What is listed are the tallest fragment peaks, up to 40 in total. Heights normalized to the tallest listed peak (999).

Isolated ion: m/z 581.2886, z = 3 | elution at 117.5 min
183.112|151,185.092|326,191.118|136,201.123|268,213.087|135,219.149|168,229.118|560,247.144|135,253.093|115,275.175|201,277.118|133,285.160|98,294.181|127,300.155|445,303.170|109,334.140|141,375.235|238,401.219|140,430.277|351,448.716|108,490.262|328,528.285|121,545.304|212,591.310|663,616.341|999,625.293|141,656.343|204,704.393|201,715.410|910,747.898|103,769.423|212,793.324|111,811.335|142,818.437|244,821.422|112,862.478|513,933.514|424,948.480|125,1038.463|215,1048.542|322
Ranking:
1. IGWDHDSINITDTVR, probability 0.90
Mods: none; Monoisotopic mass: 1740.8431 Da; Matched intensity: 21%; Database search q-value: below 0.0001; Source protein: tRNA-dihydrouridine synthase (CT1929, Q8KB61); Measured neutral mass: 1740.844 Da
Assignments:
183.112|151 "?",185.092|326 "?",191.118|136 "?",201.123|268 "?",213.087|135 "?",219.149|168 "?",229.118|560 "?",247.144|135 "?",253.093|115 "?",275.175|201 "?",277.118|133 "?",285.160|98 "?",294.181|127 "?",300.155|445 "?",303.170|109 "?",334.140|141 "?",375.235|238 "y3",401.219|140 "?",430.277|351 "?",448.716|108 "?",490.262|328 "y4",528.285|121 "?",545.304|212 "?",591.310|663 "y5",616.341|999 "?",625.293|141 "?",656.343|204 "?",704.393|201 "y6",715.410|910 "?",747.898|103 "?",769.423|212 "?",793.324|111 "b7-H2O",811.335|142 "b7",818.437|244 "y7",821.422|112 "?",862.478|513 "?",933.514|424 "?",948.480|125 "?",1038.463|215 "b9",1048.542|322 "?"

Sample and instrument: Species: Chlorobaculum tepidum TLS. Sample conditions: material: whole cell lysate; time: 20 hours post incubation. Proteins were cut into peptides with trypsin. Ion dissociation was performed by HCD.